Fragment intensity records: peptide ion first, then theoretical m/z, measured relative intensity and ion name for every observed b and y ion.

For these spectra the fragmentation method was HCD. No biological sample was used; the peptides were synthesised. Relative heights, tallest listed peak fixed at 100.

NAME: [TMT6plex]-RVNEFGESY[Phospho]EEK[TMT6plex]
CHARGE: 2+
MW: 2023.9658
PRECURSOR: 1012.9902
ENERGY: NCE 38
质荷比;相对强度 [%];归属
376.276;100.0;y1
386.271;63.0;b1
485.340;15.0;b2
505.318;42.0;y2
531.282;3.0;b7++
599.383;24.0;b3
634.361;13.0;y3
728.425;39.0;b4
875.494;13.0;b5
932.515;14.0;b6
1061.558;22.0;b7
1148.590;3.0;b8
1150.487;14.0;y7
1297.555;10.0;y8
1520.662;6.0;b10
1540.641;5.0;y10
1649.705;8.0;b11

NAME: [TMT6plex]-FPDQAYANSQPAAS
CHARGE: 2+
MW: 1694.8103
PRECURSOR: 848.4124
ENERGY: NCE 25
质荷比;相对强度 [%];归属
345.177;100.0;y4
377.239;4.8;b1
589.318;4.8;b3
788.414;23.8;b5
951.477;19.0;b6
1022.514;19.0;b7
1136.557;9.5;b8
1223.589;4.8;b9
1351.648;52.4;b10

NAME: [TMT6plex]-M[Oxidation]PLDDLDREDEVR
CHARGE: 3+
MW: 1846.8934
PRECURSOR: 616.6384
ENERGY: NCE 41
质荷比;相对强度 [%];归属
175.119;60.0;y1
274.187;100.0;y2
377.206;17.0;b1
402.204;44.0;y6++
403.230;41.0;y3
459.717;4.0;y7++
516.259;64.0;y8++
518.257;17.0;y4
573.773;54.0;y9++
587.342;2.0;b3
631.286;3.0;y10++
647.299;21.0;y5
687.828;2.0;y11++
723.343;3.0;b10++
736.355;36.0;y12++
787.864;1.0;b11++
803.401;3.0;y6
817.396;5.0;b5

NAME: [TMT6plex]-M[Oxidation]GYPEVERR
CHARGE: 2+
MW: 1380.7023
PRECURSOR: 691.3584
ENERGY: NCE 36
质荷比;相对强度 [%];归属
175.119;100.0;y1
331.220;14.0;y2
377.206;5.0;b1
393.217;1.0;y6++
434.227;2.0;b2
460.263;1.0;y3
503.259;3.0;y8++
559.331;7.0;y4
597.290;7.0;b3
604.303;5.0;b8++
688.374;1.0;y5
785.426;9.0;y6
823.386;4.0;b5
922.454;2.0;b6
948.490;2.0;y7
1005.511;11.0;y8
1051.497;5.0;b7
1207.598;9.0;b8

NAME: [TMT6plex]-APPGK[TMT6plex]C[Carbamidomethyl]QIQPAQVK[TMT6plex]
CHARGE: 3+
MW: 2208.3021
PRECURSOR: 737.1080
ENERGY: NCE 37
质荷比;相对强度 [%];归属
301.207;75.0;b1
376.276;37.0;y1
386.250;5.0;y5++
398.260;6.0;b2
455.300;4.0;b5++
475.344;16.0;y2
535.315;6.0;b6++
599.344;32.0;b7++
603.403;16.0;y3
650.866;3.0;y9++
655.886;29.0;b8++
674.440;11.0;y4
719.916;61.0;b9++
768.442;2.0;b10++
771.493;90.0;y5
803.961;5.0;b11++
858.006;8.0;y11++
867.990;10.0;b12++
899.551;14.0;y6
906.532;20.0;y12++
917.524;4.0;b13++
955.058;100.0;y13++
1012.635;6.0;y7
1140.694;3.0;y8
1197.681;4.0;b7
1300.724;5.0;y9
1310.766;4.0;b8
1438.824;4.0;b9

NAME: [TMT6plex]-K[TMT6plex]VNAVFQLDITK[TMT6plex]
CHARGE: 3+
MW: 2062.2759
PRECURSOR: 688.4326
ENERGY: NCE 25
质荷比;相对强度 [%];归属
294.218;3.0;b1++
343.752;4.0;b2++
376.276;18.0;y1
400.773;13.0;b3++
436.292;36.0;b4++
473.792;1.0;y6++
477.323;47.0;y2
485.826;74.0;b5++
547.326;1.0;y7++
559.360;57.0;b6++
587.428;3.0;b1
590.407;33.0;y3
623.390;100.0;b7++
679.932;34.0;b8++
686.497;2.0;b2

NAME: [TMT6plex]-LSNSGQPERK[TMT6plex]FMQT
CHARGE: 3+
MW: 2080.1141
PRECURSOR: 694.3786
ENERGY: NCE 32
质荷比;相对强度 [%];归属
120.066;17.5;y1
248.124;10.0;y2
343.254;77.5;b1
430.286;32.5;b2
520.300;77.5;y6++
544.329;47.5;b3
599.823;17.5;b9++
631.361;35.0;b4
633.347;42.5;y8++
725.887;12.5;y10++
769.403;12.5;y11++
816.441;100.0;b6
826.425;17.5;y12++
869.941;100.0;y13++
883.491;17.5;y5
913.494;10.0;b7
1042.537;27.5;b8
1265.687;12.5;y8

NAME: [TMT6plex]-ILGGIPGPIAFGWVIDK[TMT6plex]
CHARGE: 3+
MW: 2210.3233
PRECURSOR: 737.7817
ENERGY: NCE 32
质荷比;相对强度 [%];归属
376.276;30.0;y1
491.303;27.0;y2
570.381;10.0;b4
604.387;60.0;y3
683.465;100.0;b5
703.455;28.0;y4
764.940;4.0;y12++
837.540;21.0;b7
889.534;9.0;y5
946.556;23.0;y6
1047.676;6.0;b9
1093.624;11.0;y7
1118.714;9.0;b10
1164.661;6.0;y8
1265.782;4.0;b11
1322.803;11.0;b12

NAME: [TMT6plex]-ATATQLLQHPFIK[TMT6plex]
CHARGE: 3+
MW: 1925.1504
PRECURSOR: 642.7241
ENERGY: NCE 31
质荷比;相对强度 [%];归属
301.207;1.0;b1
367.244;10.0;y4++
376.276;14.0;y1
402.255;2.0;b2
435.774;9.0;y5++
473.292;3.0;b3
489.360;11.0;y2
499.803;1.0;y6++
556.345;3.0;y7++
574.340;4.0;b4
597.346;18.0;b9++
636.428;13.0;y3
645.872;2.0;b10++
702.398;23.0;b5
719.406;2.0;b11++
733.481;100.0;y4
775.948;3.0;b12++
813.482;1.0;y12++
815.482;27.0;b6
870.540;7.0;y5
928.567;19.0;b7
998.598;2.0;y6
1056.625;34.0;b8
1111.682;1.0;y7
1193.684;3.0;b9

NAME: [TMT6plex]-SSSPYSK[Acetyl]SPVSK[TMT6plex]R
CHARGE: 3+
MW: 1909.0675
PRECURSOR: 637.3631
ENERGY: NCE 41
质荷比;相对强度 [%];归属
175.119;70.0;y1
317.202;24.0;b1
404.234;35.0;b2
408.269;20.0;y5++
451.785;11.0;y6++
491.266;100.0;b3
536.837;6.0;y7++
580.353;10.0;y8++
619.409;9.0;y3
710.411;56.0;y10++
718.477;6.0;y4
751.382;42.0;b5
753.927;14.0;y11++
797.444;15.0;y12++
815.530;53.0;y5
838.414;34.0;b6
868.485;18.0;b12++
902.562;27.0;y6
1008.520;15.0;b7
1072.668;9.0;y7
1095.552;16.0;b8
1159.700;16.0;y8
1322.763;8.0;y9
1419.816;9.0;y10

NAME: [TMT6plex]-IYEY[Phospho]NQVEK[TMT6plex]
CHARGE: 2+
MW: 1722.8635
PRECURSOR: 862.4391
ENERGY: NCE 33
质荷比;相对强度 [%];归属
343.254;100.0;b1
376.276;70.0;y1
505.318;43.0;y2
506.318;48.0;b2
604.387;17.0;y3
635.360;24.0;b3
732.445;8.0;y4
846.488;9.0;y5
878.390;5.0;b4
992.433;5.0;b5
1089.518;4.0;y6
1120.491;6.0;b6
1218.561;3.0;y7
1219.560;12.0;b7
1348.602;3.0;b8
1381.624;7.0;y8

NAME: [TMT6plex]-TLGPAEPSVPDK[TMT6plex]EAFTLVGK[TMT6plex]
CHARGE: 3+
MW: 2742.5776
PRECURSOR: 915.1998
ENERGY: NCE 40
质荷比;相对强度 [%];归属
331.218;100.0;b1
376.276;26.0;y1
433.297;68.0;y2
444.302;63.0;b2
501.323;69.0;b3
532.366;37.0;y3
598.376;6.0;b4
645.450;22.0;y4
669.413;38.0;b5
725.955;36.0;y9++
746.497;23.0;y5
783.469;2.0;y10++
798.456;72.0;b6
825.977;4.0;b12++
831.995;31.0;y11++
881.529;4.0;y12++
890.498;9.0;b13++
893.566;15.0;y6
895.509;5.0;b7
925.045;2.0;y13++
926.017;5.0;b14++
964.603;17.0;y7
973.572;14.0;y14++
982.541;24.0;b8
999.551;4.0;b15++
1038.093;1.0;y15++
1050.075;4.0;b16++
1081.609;12.0;b9
1093.646;7.0;y8
1106.617;2.0;b17++
1122.138;1.0;y17++
1150.649;2.0;y18++
1450.903;3.0;y9
1662.983;6.0;y11

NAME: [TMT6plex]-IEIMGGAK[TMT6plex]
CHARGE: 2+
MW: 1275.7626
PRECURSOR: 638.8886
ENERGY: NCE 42
质荷比;相对强度 [%];归属
343.254;40.0;b1
376.276;37.0;y1
447.313;12.0;y2
472.297;100.0;b2
504.334;14.0;y3
561.356;38.0;y4
585.381;32.0;b3
692.396;29.0;y5
716.421;12.0;b4
773.443;9.0;b5
805.480;14.0;y6
830.464;9.0;b6
901.501;4.0;b7
934.523;13.0;y7

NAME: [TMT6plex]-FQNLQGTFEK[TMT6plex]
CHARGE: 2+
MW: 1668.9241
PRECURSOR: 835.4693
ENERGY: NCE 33
质荷比;相对强度 [%];归属
376.276;100.0;y1
377.239;80.0;b1
505.297;82.0;b2
619.340;72.0;b3
647.354;3.0;y9++
652.387;37.0;y3
732.424;58.0;b4
753.434;21.0;y4
810.456;95.0;y5
860.483;62.0;b5
917.504;13.0;b6
938.514;44.0;y6
1018.552;18.0;b7
1051.599;22.0;y7
1165.641;32.0;y8
1293.700;16.0;y9
1294.663;22.0;b9